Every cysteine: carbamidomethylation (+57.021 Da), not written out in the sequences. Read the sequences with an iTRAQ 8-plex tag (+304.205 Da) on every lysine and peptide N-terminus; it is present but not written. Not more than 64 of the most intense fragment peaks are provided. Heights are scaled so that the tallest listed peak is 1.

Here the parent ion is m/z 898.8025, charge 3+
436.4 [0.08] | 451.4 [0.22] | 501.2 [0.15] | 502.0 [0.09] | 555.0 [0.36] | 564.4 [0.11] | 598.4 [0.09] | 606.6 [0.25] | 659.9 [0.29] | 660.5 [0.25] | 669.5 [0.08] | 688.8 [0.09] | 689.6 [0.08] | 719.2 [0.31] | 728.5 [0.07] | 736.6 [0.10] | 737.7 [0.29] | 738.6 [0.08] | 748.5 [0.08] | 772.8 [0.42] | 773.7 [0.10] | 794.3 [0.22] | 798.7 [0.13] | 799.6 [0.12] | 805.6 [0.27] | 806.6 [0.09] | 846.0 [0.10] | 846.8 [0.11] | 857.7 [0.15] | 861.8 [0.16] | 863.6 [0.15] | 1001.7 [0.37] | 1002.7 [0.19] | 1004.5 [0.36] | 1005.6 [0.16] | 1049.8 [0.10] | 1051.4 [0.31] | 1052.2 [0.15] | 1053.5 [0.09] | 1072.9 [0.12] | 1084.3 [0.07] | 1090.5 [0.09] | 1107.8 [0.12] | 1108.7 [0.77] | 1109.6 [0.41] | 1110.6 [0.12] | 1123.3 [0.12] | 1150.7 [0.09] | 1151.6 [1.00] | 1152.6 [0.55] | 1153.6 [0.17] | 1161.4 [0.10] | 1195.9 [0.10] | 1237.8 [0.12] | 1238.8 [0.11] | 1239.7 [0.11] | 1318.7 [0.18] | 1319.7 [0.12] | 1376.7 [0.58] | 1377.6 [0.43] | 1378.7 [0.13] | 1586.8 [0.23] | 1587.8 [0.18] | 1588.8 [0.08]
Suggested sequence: LM[+15.9949]YFEFPQPLP[+15.9949]VCGDIK
How sure: likely
Marked peaks: 1151.6 [b6] | 1108.7 [y7] | 1376.7 [b8] | 1152.6 [b6 M+1] | 1377.6 [b8 M+1] | 772.8 [y11++] | 1109.6 [y7 M+1] | 555.0 [y7++] | 1004.5 [b5] | 659.9 [y9++] | 737.7 [b9++] | 1586.8 [b10] | 794.3 [b10++] | 451.4 [y1] | 1587.8 [b10 M+1] | 1318.7 [y9] | 1005.6 [b5 M+1] | 1319.7 [y9 M+1] | 564.4 [y2] | 846.0 [y12++] | 736.6 [y4] | 688.8 [b8++] | 1090.5 [y7-H2O]

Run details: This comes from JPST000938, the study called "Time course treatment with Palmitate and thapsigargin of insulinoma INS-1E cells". Taxon: Rattus rattus. The sample: material: INS-1E insulinoma cells; strain: INS-1E. Digest: trypsin. Fragmentation: CID; instrument: LTQ Orbitrap Velos. Fragment tolerance: 0.5 m/z.